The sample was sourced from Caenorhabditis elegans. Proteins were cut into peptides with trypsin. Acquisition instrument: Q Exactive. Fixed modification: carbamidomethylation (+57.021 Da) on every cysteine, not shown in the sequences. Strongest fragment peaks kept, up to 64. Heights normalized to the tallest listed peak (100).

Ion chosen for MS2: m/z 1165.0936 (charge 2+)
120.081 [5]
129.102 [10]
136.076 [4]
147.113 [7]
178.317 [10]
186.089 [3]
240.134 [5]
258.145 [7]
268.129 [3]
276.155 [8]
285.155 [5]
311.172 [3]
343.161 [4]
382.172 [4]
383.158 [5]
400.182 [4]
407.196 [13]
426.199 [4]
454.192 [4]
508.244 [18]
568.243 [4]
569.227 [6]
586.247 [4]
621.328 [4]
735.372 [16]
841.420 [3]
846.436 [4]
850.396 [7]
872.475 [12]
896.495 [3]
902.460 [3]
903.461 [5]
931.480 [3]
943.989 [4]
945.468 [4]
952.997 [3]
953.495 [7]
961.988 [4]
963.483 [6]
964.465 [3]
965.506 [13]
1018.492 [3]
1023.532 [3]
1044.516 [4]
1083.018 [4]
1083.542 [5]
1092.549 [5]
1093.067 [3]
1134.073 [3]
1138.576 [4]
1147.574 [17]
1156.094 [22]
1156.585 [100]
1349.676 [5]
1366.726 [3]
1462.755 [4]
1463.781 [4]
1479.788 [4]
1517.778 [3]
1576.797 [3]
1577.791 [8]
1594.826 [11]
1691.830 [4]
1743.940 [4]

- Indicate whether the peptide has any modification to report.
  Negative.

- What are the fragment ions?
  y1 +K = 147.113 | y2 +E = 276.155 | y3 +M = 407.196 | y4 +T = 508.244 | y5 +L = 621.328 | y6 +N = 735.372 | y7 +D = 850.396 | y8 +L = 963.483 | y15 = 1743.940 | y15++ = 872.475 | y17++ +AD = 965.506 | b2 +QG = 186.089 | b3 +V = 285.155 | b4 +D = 400.182 | b6 +AD = 586.247 | b14 = 1479.788 | b15 +D = 1594.826 | y1-H2O = 129.102 | y2-H2O = 258.145 | y8-H2O = 945.468 | y20-NH3++ = 1092.549 | b3-NH3 = 268.129 | b4-H2O = 382.172 | b4-NH3 = 383.158 | b5-NH3 = 454.192 | b13-NH3 = 1349.676 | b14-NH3 = 1462.755 | b15-H2O = 1576.797 | b15-NH3 = 1577.791 | b16-NH3 = 1691.830 | b18-H2O++ = 952.997 | b18-NH3++ = 953.495 | parent-H2O++ = 1156.094 | parent-NH3++ = 1156.585 | int. DIN = 343.161

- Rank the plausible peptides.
  QGVDADINGLRQVLDNLTMEK 0.99

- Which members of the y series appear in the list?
  y1, y2, y3, y4, y5, y6, y7, y8, y15 and y17.